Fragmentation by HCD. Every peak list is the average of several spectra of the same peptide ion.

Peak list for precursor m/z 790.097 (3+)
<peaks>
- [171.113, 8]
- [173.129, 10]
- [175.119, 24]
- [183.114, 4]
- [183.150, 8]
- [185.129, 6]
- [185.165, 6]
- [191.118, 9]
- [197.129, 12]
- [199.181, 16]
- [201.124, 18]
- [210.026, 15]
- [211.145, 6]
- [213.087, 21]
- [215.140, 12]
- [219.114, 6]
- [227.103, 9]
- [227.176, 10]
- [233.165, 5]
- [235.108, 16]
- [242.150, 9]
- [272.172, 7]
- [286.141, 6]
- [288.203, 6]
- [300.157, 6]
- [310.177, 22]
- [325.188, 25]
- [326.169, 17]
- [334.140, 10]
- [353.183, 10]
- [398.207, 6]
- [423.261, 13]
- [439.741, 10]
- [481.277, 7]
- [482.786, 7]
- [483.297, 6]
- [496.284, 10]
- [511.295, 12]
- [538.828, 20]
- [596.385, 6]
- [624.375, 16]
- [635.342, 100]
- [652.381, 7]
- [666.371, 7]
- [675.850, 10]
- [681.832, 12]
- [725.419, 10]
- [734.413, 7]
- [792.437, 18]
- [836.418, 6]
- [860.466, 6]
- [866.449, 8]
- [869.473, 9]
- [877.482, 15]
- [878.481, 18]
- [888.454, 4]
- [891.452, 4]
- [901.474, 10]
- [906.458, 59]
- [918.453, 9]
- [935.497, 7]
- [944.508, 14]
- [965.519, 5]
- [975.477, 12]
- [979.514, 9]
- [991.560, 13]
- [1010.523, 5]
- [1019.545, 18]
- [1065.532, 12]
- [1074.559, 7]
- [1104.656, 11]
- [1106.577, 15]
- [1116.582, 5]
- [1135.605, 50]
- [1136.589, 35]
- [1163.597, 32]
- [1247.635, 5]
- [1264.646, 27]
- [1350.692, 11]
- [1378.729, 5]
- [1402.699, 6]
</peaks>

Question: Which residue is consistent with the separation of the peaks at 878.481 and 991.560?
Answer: The gap amounts to 113.079; the matching residue is leucine or isoleucine (L/I) at residue mass 113.084.

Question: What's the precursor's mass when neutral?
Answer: It comes to 2367.269 Da, via (m/z − 1.00728) × 3.

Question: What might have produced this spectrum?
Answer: E(-18.01)AGLKPGKDILTGSIDGVPDIYK [99%]

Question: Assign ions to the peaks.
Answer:
ion	m/z
internal AGL	242.150
internal IDG	286.141
y2+	310.177
a4+	325.188
internal PDI	326.169
b4+	353.183
internal PGKD	398.207
y3+	423.261
b9++	439.741
b5+	481.277
b10++	496.284
internal PGKDI	511.295
internal PGKDIL	624.375
b14-H2O++	666.371
y6+	734.413
b9-H2O+	860.466
b9+	878.481
y8-H2O+	888.454
y8+	906.458
y18-H2O++	935.497
y18++	944.508
b10+	991.560
y9+	1019.545
y10+	1106.577
y11+	1163.597
y12+	1264.646